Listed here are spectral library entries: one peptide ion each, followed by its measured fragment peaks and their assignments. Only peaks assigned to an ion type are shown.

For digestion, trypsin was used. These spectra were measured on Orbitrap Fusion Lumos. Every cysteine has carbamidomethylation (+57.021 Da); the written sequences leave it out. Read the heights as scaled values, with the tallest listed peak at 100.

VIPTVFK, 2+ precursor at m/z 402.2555
120.081,5 immonium F
129.102,14 y(1)-H2O
130.086,6 y(1)-NH3
147.113,16 y(1)
171.113,9 int PT-CO
173.128,3 int TV-CO
181.097,30 int PT-H2O
183.113,3 int TV-H2O
185.165,100 a(2)
199.108,23 int PT
201.123,9 int TV
213.159,11 b(2)
219.149,4 int VF-CO
247.144,2 int VF
276.171,6 y(2)-H2O
280.165,35 int PTV-H2O
294.181,50 y(2)
298.176,27 int PTV
348.191,1 int TVF
393.249,21 y(3)
445.244,7 int PTVF
476.286,3 y(4)-H2O
494.297,24 y(4)
573.338,7 y(5)-H2O
591.349,89 y(5)
P(correct): 99%